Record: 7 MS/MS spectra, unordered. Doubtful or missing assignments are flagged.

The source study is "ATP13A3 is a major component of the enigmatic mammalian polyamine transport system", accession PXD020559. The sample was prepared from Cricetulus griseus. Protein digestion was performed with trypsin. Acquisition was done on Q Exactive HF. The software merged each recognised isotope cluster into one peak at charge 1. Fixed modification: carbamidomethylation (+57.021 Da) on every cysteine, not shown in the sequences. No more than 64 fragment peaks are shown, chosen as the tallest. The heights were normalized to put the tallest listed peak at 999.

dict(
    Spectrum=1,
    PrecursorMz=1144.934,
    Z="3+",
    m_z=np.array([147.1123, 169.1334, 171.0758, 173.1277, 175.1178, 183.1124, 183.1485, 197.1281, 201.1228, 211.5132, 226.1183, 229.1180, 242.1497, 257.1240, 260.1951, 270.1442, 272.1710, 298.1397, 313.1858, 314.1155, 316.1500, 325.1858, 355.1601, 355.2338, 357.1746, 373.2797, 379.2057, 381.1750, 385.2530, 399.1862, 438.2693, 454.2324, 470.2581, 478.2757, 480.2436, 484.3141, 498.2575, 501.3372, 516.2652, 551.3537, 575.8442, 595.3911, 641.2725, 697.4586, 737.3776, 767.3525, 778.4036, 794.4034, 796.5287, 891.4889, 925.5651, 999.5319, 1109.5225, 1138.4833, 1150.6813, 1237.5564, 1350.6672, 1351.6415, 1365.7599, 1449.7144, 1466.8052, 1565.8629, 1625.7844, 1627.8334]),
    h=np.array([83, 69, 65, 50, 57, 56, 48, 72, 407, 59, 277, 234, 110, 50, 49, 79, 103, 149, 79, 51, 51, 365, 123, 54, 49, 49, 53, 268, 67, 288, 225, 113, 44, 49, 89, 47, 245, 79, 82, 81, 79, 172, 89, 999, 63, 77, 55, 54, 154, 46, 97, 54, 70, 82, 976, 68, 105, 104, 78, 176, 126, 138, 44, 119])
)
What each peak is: y(1) = 147.1123, VP-CO internal = 169.1334, VP internal = 197.1281, a(2) = 201.1228, QP internal = 226.1183, b(2) = 229.1180, QI internal = 242.1497, y(2) = 260.1951, b(3)-H2O = 298.1397, VVN internal = 313.1858, b(3) = 316.1500, PVQ internal = 325.1858, PQE internal = 355.1601, QLL internal = 355.2338, QEV internal = 357.1746, y(3) = 373.2797, HQI internal = 379.2057, b(4)-H2O = 399.1862, PVQL internal = 438.2693, VHQI internal = 478.2757, y(4)-NH3 = 484.3141, b(5)-H2O = 498.2575, y(4) = 501.3372, b(5) = 516.2652, PVQLL internal = 551.3537, y(10)++ = 575.8442, y(6) = 697.4586, y(7) = 796.5287, y(8) = 925.5651, y(10) = 1150.6813, y(12) = 1365.7599, y(13) = 1466.8052
Proposed sequence: DLSTVVNQELECVHQIVTSQPQEVPVQLLK as its M+2 isotope
Chance of being right: 55%
Alternative assignments: DLSTVVN[Deamidated]QELECVHQIVTSQPQEVPVQLLK as its M+1 isotope, probability 25%; DLSTVVNQ[Deamidated]ELECVHQIVTSQPQEVPVQLLK as its M+1 isotope, probability 5%
Precursor neutral mass: 3431.780 Da (M+2 peak)

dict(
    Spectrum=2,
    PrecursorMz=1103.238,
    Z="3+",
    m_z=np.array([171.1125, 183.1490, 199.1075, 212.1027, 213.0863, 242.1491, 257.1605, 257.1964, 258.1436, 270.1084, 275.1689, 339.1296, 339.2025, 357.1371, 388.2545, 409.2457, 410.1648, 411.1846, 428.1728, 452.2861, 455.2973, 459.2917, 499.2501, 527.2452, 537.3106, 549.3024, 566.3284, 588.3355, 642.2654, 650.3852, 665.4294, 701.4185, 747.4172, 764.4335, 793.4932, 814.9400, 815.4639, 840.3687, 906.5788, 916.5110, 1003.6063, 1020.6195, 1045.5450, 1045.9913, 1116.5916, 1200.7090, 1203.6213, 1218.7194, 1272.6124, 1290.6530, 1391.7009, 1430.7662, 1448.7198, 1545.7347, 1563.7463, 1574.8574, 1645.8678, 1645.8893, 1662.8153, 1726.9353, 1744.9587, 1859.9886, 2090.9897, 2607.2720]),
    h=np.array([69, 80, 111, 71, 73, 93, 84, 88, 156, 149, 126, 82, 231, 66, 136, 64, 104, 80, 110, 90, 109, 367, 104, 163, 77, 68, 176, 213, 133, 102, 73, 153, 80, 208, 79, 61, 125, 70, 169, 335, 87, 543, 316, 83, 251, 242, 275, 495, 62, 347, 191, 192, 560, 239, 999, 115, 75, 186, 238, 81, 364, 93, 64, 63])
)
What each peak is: AV internal = 171.1125, PT internal = 199.1075, NP internal = 212.1027, PD internal = 213.0863, IQ internal = 242.1491, y(2)-H2O = 257.1605, b(2) = 257.1964, y(2)-NH3 = 258.1436, PDG internal = 270.1084, y(2) = 275.1689, PIQ internal = 339.2025, PDGS internal = 357.1371, y(3) = 388.2545, PTPI internal = 409.2457, PTPD internal = 411.1846, PIQL internal = 452.2861, b(4) = 455.2973, y(4) = 459.2917, PDGSAV internal = 527.2452, PIQLN internal = 566.3284, y(5) = 588.3355, PTPIQL internal = 650.3852, b(6) = 665.4294, y(6) = 701.4185, b(7) = 793.4932, b(16)-NH3++ = 814.9400, y(7) = 815.4639, b(8) = 906.5788, y(8) = 916.5110, b(9) = 1020.6195, y(9) = 1045.5450, y(10) = 1116.5916, b(11)-H2O = 1200.7090, y(11) = 1203.6213, b(11) = 1218.7194, y(12) = 1290.6530, y(13) = 1391.7009, y(14) = 1448.7198, y(15)-H2O = 1545.7347, y(15) = 1563.7463, b(15) = 1574.8574, b(16) = 1645.8893, y(16) = 1662.8153, b(17)-H2O = 1726.9353, b(17) = 1744.9587, b(18) = 1859.9886, b(26) = 2607.2720
Proposed sequence: KKPTPIQLNPTPDGSAVN[Deamidated]GTSSAETNLEALQK
Chance of being right: 99%
Alternative assignments: n/a
Taxon: Cricetulus griseus | Precursor neutral mass: 3306.692 Da

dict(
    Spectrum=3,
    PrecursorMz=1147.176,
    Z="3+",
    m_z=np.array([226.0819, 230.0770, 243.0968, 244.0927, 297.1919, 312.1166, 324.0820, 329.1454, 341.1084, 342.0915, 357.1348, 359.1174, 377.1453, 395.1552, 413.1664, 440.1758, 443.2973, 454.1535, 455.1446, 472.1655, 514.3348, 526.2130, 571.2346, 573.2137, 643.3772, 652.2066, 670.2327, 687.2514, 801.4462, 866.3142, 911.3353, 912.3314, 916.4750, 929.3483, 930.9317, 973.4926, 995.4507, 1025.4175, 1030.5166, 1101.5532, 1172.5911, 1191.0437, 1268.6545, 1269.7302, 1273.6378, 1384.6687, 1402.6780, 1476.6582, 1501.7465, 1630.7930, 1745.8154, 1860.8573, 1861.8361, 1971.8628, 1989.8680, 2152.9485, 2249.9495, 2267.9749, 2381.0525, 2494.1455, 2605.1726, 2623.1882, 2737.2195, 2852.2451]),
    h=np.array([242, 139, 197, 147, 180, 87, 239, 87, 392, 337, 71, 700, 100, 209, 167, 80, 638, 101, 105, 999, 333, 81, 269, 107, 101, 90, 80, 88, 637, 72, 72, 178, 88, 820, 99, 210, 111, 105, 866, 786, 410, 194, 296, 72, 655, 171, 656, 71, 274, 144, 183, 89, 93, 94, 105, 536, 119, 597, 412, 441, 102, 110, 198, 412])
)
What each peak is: y(13)-CH4SO = 1501.7465, y(14)-CH4SO = 1630.7930, y(20) = 2381.0525, y(21) = 2494.1455, y(23) = 2737.2195, y(24) = 2852.2451
Proposed sequence: EQSELDQDLDDVEEVEEEEM[Oxidation]GEETKIKAR as its M+1 isotope
Chance of being right: 50%
Alternative assignments: EQ[Deamidated]SELDQDLDDVEEVEEEEM[Oxidation]GEETKIKAR, probability 10%
Precursor neutral mass: 3438.506 Da (M+1 peak)

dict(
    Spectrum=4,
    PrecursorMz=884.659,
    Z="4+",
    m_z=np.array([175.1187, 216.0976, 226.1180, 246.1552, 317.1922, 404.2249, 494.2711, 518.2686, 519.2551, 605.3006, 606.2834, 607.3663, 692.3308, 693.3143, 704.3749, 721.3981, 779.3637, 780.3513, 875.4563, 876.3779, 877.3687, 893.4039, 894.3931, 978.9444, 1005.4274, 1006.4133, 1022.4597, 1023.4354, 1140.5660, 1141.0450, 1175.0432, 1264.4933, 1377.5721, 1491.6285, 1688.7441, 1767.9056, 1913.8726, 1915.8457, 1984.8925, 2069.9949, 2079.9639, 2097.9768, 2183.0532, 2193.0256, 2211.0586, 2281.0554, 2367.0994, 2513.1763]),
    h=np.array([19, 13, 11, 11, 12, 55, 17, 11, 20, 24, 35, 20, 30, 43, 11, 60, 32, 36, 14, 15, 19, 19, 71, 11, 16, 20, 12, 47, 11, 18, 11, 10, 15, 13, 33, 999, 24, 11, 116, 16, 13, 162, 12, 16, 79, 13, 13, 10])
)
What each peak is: y(1) = 175.1187, SQ internal = 216.0976, b(3)-H2O = 226.1180, y(2) = 246.1552, y(3) = 317.1922, y(4) = 404.2249, b(5) = 494.2711, y(5) = 519.2551, y(6) = 606.2834, y(7) = 693.3143, b(7)-NH3 = 704.3749, b(7) = 721.3981, y(8) = 780.3513, y(9)-H2O = 876.3779, y(9)-NH3 = 877.3687, b(16)++ = 893.4039, y(9) = 894.3931, y(10)-H2O = 1005.4274, y(10)-NH3 = 1006.4133, y(10) = 1023.4354, b(21)-NH3++ = 1141.0450, b(15) = 1688.7441, b(17) = 1913.8726, b(18) = 1984.8925, b(19)-H2O = 2079.9639, b(19) = 2097.9768, a(20) = 2183.0532, b(20)-H2O = 2193.0256, b(20) = 2211.0586, b(21)-NH3 = 2281.0554, b(22)-H2O = 2367.0994, b(23) = 2513.1763
Proposed sequence: GVSIHLNPQEDSCNHPQALLSSQENSSSN[Deamidated]SAAR
Chance of being right: 55%
Alternative assignments: GVSIHLNPQEDSCNHPQALLSSQEN[Deamidated]SSSNSAAR, probability 40%
Taxon: Cricetulus griseus | Precursor neutral mass: 3534.607 Da

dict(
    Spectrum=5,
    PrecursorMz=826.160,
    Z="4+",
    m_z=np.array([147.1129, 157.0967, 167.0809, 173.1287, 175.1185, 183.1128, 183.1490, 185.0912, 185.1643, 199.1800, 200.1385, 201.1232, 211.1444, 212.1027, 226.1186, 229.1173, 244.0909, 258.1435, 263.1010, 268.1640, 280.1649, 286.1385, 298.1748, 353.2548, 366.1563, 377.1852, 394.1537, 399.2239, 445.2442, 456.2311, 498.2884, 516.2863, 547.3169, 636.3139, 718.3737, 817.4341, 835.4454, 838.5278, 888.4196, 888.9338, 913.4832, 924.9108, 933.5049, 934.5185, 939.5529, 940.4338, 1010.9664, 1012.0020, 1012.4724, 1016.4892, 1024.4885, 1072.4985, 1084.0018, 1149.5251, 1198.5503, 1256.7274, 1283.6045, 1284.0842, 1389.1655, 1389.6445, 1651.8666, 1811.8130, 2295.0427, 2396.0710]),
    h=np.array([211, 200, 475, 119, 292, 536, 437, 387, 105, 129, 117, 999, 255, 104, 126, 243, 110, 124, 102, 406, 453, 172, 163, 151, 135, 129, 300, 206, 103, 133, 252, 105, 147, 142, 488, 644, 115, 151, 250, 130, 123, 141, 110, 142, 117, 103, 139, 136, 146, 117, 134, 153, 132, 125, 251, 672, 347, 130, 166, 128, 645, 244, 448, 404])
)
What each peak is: y(1) = 147.1129, a(2) = 201.1232, b(2) = 229.1173, PLG internal = 268.1640, a(3) = 298.1748, TGAF internal = 377.1852, y(6) = 718.3737, y(7) = 817.4341, y(19)++ = 1084.0018, y(22)++ = 1198.5503, y(24)++ = 1283.6045, y(21) = 2295.0427
Proposed sequence: EVPSLPLGLTGAFEDTSFASLSNLVNENTLK, carrying a calcium ion in place of two protons (+37.947 Da) at an undetermined site
Chance of being right: 40%
Alternative assignments: n/a
Precursor neutral mass: 3300.611 Da

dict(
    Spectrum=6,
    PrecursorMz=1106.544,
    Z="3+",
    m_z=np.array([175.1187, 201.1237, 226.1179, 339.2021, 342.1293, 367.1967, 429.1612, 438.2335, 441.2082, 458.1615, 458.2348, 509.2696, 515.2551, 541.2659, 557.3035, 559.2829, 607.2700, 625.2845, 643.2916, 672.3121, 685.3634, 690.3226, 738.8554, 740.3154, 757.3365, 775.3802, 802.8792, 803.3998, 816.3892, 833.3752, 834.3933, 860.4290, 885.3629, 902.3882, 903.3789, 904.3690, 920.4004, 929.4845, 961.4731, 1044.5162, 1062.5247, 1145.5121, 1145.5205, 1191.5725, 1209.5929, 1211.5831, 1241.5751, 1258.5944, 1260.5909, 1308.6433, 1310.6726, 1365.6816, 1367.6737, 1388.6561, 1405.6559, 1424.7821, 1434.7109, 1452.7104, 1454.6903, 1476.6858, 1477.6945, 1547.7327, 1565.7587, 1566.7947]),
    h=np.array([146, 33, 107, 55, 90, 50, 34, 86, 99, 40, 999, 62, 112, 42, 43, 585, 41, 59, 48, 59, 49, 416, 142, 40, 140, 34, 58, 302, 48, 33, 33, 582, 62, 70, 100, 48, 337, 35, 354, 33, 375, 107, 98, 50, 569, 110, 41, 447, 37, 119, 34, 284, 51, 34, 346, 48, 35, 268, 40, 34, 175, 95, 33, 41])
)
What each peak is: y(1) = 175.1187, LS internal = 201.1237, PQ internal = 226.1179, PQL internal = 339.2021, PED internal = 342.1293, b(4) = 429.1612, y(4)-NH3 = 441.2082, y(4) = 458.2348, y(5)-H2O = 541.2659, PQLFA internal = 557.3035, y(5) = 559.2829, b(6)-H2O = 625.2845, b(6) = 643.2916, y(6)-H2O = 672.3121, y(6) = 690.3226, b(7)-NH3 = 740.3154, b(7) = 757.3365, y(7) = 803.3998, y(8) = 860.4290, b(8)-H2O = 902.3882, b(8)-NH3 = 903.3789, b(8) = 920.4004, y(9) = 961.4731, y(10)-H2O = 1044.5162, y(10) = 1062.5247, b(10) = 1145.5121, y(11)-H2O = 1191.5725, y(11) = 1209.5929, b(11)-NH3 = 1241.5751, b(11) = 1258.5944, y(13) = 1365.6816, b(12) = 1405.6559, y(14)-H2O = 1434.7109, y(14) = 1452.7104, b(13) = 1476.6858, b(13) isotope = 1477.6945, b(14) = 1547.7327
Proposed sequence: SPEDTLNYPQLFAAGM[Oxidation]LSGVFTTGIMTPGER as its M+1 isotope
Chance of being right: 90%
Alternative assignments: n/a
Taxon: Cricetulus griseus | Precursor neutral mass: 3316.610 Da (M+1 peak)

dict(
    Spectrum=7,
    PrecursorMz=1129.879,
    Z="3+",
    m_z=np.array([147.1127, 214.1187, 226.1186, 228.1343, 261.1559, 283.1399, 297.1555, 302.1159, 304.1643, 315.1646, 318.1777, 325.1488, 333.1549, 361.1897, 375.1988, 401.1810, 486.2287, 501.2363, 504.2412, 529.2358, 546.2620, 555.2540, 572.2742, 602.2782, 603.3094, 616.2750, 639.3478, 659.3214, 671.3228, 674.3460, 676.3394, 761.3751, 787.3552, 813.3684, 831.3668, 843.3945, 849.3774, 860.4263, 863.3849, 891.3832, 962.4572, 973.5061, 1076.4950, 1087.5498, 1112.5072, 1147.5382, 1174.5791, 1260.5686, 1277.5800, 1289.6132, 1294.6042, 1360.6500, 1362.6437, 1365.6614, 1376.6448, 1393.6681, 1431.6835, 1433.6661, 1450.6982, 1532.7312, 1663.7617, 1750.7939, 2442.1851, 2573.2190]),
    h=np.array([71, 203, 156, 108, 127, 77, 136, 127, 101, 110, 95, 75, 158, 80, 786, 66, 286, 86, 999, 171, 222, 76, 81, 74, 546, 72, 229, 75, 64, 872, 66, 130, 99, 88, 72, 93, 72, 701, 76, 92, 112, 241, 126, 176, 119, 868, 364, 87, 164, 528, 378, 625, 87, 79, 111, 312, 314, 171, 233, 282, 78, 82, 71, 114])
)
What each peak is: y(1) = 147.1127, b(2) = 214.1187, LN internal = 228.1343, y(2) = 261.1559, SNL-H2O internal = 297.1555, FVG internal = 304.1643, SNL internal = 315.1646, y(3) = 318.1777, FGQ internal = 333.1549, b(3) = 361.1897, y(4) = 375.1988, b(4)-NH3 = 401.1810, y(5)-H2O = 486.2287, y(5) = 504.2412, b(5)-NH3 = 529.2358, b(5) = 546.2620, y(6) = 603.3094, b(6)-NH3 = 616.2750, y(7) = 674.3460, b(8)-H2O = 831.3668, y(8)-NH3 = 843.3945, b(8) = 849.3774, y(8) = 860.4263, b(9) = 962.4572, y(9) = 973.5061, b(10) = 1076.4950, y(10) = 1087.5498, b(11) = 1147.5382, y(11) = 1174.5791, b(12)-NH3 = 1277.5800, y(12) = 1289.6132, b(12) = 1294.6042, y(13) = 1360.6500, b(13)-NH3 = 1376.6448, b(13) = 1393.6681, y(14) = 1431.6835, b(14)-NH3 = 1433.6661, b(14) = 1450.6982, y(15) = 1532.7312
Proposed sequence: VNFGQSTDLNAFVGAVSM[Oxidation]TAADSNLWAVEGGNK as its M+1 isotope
Chance of being right: 99%
Alternative assignments: n/a
Taxon: Cricetulus griseus | Precursor neutral mass: 3386.615 Da (M+1 peak)